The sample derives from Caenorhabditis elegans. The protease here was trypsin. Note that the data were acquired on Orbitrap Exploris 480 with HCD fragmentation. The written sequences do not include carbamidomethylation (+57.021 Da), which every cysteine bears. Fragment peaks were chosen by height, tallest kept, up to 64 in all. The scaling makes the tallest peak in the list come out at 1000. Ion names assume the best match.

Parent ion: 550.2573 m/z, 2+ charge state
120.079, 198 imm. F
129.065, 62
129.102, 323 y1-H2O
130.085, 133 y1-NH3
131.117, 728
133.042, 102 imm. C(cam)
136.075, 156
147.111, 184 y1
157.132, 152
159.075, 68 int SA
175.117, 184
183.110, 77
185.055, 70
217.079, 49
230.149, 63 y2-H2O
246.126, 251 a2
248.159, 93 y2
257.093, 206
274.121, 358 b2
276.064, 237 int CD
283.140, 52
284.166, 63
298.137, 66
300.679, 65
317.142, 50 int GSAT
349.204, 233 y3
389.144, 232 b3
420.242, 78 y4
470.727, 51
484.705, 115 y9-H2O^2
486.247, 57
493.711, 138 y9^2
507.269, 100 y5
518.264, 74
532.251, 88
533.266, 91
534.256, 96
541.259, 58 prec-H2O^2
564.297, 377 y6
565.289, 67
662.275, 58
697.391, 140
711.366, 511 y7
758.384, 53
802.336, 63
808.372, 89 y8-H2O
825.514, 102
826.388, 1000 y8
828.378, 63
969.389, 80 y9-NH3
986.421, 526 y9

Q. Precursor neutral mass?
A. Mass (neutral) 1098.500 Da, computed as (m/z − 1.00728) × 2.

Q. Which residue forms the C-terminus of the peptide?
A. K = lysine.

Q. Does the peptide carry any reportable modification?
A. Modifications to report: none.

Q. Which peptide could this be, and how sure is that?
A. LCDFGSATTK, very strong, 99%

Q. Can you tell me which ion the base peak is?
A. Ion: y8. m/z: 826.388. Corresponds to the last 8 residues (DFGSATTK), charge 1+.

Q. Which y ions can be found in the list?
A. y1, y2, y3, y4, y5, y6, y7, y8 and y9.

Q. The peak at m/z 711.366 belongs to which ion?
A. m/z 711.366 is y7: the last 7 residues (FGSATTK), charge 1+.